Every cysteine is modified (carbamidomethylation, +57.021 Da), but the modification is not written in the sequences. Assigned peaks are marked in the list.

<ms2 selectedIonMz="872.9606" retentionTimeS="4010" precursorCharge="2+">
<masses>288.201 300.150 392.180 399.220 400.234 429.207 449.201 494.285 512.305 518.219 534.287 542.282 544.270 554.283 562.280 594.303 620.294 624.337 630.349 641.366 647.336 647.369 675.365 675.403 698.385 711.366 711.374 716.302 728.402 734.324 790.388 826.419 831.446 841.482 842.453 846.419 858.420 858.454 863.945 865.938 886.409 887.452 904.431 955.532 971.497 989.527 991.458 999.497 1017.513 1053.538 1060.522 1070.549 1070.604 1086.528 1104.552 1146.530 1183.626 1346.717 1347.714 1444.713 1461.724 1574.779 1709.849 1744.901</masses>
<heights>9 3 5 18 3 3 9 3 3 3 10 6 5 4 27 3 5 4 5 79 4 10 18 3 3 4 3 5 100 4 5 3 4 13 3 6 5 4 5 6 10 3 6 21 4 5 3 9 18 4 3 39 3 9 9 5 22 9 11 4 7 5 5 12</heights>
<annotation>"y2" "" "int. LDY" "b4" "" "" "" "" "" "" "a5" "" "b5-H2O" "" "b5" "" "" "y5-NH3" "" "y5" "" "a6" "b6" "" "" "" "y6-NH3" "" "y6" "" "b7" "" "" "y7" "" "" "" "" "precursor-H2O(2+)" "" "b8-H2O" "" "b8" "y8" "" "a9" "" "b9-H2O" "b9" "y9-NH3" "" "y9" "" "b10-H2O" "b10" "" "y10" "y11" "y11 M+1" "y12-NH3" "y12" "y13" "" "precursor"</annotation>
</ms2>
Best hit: GILDYLDNISPQQIR (almost certain, 99%)
Molecular formula: C77H125N21O25; Calculated mass: 1743.9155 Da; Precursor error: -5.1 ppm; Bonds covered: 10 of 14; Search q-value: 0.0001; From protein: Fanconi anemia group D2 protein (FANCD2, Q9BXW9); Residues: 516-530; Protein's organism: Homo sapiens

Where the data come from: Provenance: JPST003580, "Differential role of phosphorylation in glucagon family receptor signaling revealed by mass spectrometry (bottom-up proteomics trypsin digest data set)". Organism of origin: Homo sapiens. The sample: strain: FreeStyle 293-F; material: cells; treatment: vehicle (DMSO); time: 10 min. For digestion, trypsin was used.